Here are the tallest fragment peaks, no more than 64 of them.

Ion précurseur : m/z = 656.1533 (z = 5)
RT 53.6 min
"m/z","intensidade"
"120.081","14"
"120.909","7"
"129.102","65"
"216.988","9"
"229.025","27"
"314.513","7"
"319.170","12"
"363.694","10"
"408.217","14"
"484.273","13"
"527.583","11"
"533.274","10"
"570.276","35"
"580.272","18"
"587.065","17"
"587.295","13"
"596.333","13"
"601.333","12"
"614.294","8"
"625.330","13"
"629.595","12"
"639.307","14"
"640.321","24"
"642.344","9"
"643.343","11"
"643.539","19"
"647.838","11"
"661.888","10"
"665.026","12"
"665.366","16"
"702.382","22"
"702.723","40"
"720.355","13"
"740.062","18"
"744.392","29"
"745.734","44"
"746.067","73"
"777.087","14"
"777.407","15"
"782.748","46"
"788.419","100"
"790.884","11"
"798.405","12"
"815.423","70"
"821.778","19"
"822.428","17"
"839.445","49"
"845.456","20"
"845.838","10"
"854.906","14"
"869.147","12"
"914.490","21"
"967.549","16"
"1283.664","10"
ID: KLDNTTAAVQELGRENQSLQIKHTQALNR
Confidence in the match: fairly confident
PTMs: none
Formula: C137H234N46O47
Calculated monoisotopic mass: 3275.7334 Da
Matched intensity: 50%
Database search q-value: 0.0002
Species: Homo sapiens
Measured neutral mass: 3275.730 Da
Annotation:
b7-H2O 2+	363.69
b8 2+	408.22
y8 2+	484.27
y10-NH3 2+	596.33
y5	601.33
y17 3+	665.03
y17 3+ M+1	665.37
y6	702.38
y18 3+	702.72
b7	744.39
y19 3+	745.73
y19 3+ M+1	746.07
y20 3+	788.42
b8-NH3	798.41
b8	815.42
y7-NH3	822.43
y7	839.45
b9	914.49
y8	967.55

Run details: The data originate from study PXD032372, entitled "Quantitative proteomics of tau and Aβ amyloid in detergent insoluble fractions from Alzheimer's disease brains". The biological material was derived from Homo sapiens. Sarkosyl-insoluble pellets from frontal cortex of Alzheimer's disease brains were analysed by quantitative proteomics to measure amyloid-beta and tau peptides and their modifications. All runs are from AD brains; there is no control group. The sample: material: frontal cortex; clinical group: Alzheimer's disease. The proteins were cleaved with Lys-N. Mass spectrometer Orbitrap Eclipse, fragmentation HCD.